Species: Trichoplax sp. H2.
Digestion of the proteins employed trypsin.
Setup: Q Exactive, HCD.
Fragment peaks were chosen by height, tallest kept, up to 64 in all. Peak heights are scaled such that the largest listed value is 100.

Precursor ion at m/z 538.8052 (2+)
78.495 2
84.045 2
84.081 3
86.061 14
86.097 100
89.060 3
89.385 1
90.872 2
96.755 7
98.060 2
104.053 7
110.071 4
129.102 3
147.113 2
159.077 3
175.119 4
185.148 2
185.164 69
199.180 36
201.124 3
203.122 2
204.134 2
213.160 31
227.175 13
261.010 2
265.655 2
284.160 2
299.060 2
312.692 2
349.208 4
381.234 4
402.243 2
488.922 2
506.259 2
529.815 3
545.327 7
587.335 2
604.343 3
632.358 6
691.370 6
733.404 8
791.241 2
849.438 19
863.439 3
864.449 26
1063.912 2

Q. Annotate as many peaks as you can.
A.
ion	m/z
y1	147.113
y3	349.208
y5	545.327
y6	632.358
y7	733.404
y8	864.449
b2	213.160
y1-18	129.102
a2	185.164
int(VT)	201.124
int(SPV)	284.160
immonium K-17	84.081
immonium L/I	86.097
immonium M	104.053

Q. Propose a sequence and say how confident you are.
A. IVMTSPVTTK, 99%

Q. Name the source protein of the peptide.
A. Lipocalin/cytosolic fatty-acid binding domain-containing protein (TRIADDRAFT_64164, B3S4H0, Trichoplax adhaerens), residues 44 to 53.